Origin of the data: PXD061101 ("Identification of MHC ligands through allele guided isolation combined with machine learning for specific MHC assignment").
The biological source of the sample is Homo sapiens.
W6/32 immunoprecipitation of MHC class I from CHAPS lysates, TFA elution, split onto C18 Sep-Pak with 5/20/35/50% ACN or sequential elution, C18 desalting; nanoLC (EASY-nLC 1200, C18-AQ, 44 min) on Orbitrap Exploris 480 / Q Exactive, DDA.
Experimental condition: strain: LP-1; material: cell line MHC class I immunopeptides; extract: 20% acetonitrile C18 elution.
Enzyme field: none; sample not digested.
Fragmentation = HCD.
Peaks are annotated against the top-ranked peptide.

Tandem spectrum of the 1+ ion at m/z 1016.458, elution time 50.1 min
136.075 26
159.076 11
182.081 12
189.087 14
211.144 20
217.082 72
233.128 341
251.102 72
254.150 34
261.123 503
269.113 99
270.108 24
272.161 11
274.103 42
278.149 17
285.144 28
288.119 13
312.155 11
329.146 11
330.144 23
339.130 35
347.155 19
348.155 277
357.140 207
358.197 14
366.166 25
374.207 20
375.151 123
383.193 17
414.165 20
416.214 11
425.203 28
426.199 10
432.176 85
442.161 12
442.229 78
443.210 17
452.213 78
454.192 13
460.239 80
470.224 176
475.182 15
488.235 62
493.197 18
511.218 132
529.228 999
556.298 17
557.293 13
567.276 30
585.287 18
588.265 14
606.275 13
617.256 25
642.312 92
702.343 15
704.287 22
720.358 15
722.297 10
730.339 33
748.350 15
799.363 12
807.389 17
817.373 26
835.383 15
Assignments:
mz,ion
182.08,y(1)
269.11,y(2)
432.18,y(3)
529.23,y(4)
642.31,y(5)
217.08,b(2)
274.10,b(3)
375.15,b(4)
488.24,b(5)
585.29,b(6)
748.35,b(7)
835.38,b(8)
251.10,y(2)-18
414.17,y(3)-18
511.22,y(4)-18
357.14,b(4)-18
470.22,b(5)-18
567.28,b(6)-18
730.34,b(7)-18
817.37,b(8)-18
189.09,a(2)
347.16,a(4)
460.24,a(5)
557.29,a(6)
720.36,a(7)
807.39,a(8)
159.08,int GT
211.14,int LP
233.13,int PY-28
254.15,int GTL-18
261.12,int PY
270.11,int EGT-18
272.16,int GTL
288.12,int EGT
330.14,int PYS-18
348.16,int PYS
374.21,int LPY
136.08,Y immonium
Call: SEGTLPYSY - 0.99
Modifications: none | Intensity explained: 87% | Observed mass: 1015.451 Da | Stretches of unproven order: S1-E2